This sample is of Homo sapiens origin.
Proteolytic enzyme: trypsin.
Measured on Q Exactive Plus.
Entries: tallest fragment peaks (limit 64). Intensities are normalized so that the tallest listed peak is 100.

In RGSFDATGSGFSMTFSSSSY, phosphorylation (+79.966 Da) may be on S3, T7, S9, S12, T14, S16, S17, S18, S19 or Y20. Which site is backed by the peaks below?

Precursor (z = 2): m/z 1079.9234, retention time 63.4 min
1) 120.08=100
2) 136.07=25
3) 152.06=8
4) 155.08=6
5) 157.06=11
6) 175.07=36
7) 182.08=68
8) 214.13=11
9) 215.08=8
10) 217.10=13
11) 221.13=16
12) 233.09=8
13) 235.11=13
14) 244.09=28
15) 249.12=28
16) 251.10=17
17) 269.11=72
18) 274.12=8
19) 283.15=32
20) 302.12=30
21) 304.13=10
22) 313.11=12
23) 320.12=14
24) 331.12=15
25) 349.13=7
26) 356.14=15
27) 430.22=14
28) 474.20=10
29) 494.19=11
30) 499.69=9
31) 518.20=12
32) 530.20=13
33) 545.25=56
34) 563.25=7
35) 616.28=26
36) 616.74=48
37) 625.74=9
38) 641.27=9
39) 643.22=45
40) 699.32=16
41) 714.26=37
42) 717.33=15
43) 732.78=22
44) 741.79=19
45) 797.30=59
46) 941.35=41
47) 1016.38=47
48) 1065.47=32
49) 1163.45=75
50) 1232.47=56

The site that agrees with b5 at 643.22 and b6 at 714.26 is S3 and not T7. S3 accounts for b5 at 643.22 and b6 at 714.26, which S9 cannot do. b5 at 643.22, b10 at 1016.38 and b11 at 1163.45: consistent with S3, not with S12. Site: S3. Peptide: RGS(ph)FDATGSGFSMTFSSSSY.

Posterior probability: 99%
What each peak is:
- F immonium, 120.08
- Y immonium, 136.07
- int SS-H2O, 157.06
- int SS, 175.07
- y1, 182.08
- b2, 214.13
- int MT-H2O, 215.08
- int FS-H2O, 217.10
- int TF-CO, 221.13
- int MT, 233.09
- int FS, 235.11
- int TF, 249.12
- y2-H2O, 251.10
- y2, 269.11
- b3-H3PO4, 283.15
- int SMT-H2O, 302.12
- int SMT, 320.12
- int SSSS, 349.13
- y3, 356.14
- b4-H3PO4, 430.22
- b10-H2O²⁺, 499.69
- y5, 530.20
- b5-H3PO4, 545.25
- b6-H3PO4, 616.28
- b12-H2O²⁺, 616.74
- b12²⁺, 625.74
- b5, 643.22
- b6, 714.26
- b7-H3PO4, 717.33
- b14-H2O²⁺, 732.78
- b14²⁺, 741.79
- b7-H2O, 797.30
- b9-H2O, 941.35
- b10, 1016.38
- b11-H3PO4, 1065.47
- b11, 1163.45
- b12-H2O, 1232.47